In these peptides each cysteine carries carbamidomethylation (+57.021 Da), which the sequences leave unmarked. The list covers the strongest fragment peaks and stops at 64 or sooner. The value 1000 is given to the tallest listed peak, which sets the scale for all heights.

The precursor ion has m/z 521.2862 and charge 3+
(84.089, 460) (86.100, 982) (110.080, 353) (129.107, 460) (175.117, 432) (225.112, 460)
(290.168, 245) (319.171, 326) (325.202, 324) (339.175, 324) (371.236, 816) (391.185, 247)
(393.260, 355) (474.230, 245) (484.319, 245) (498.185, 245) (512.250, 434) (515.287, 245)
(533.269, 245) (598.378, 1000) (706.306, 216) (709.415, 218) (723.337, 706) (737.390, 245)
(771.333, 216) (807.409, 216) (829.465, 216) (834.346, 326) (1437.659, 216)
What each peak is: 175.117 -> y1 +R | 371.236 -> y3 +PV | 484.319 -> y4 +I | 598.378 -> y5 +N | 512.250 -> b5 | 723.337 -> b7 +PN | 706.306 -> b7-NH3 | 474.230 -> b9-NH3^2 | 515.287 -> prec-H2O^3
Likeliest peptide: LSSHSPNLQNIPVR
How sure: 0.90
Other possibilities: n/a
PTMs: none
Molecular formula: C67H112N22O21
Mass error: -0.3 ppm
Explained intensity: 39%
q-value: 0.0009
Organism: Helicobacter pylori

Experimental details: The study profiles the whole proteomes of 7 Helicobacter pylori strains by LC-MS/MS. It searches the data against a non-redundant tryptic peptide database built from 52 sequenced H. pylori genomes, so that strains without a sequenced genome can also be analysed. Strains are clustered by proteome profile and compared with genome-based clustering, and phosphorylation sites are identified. Recorded for this sample: organism: Helicobacter pylori. The protease here was trypsin.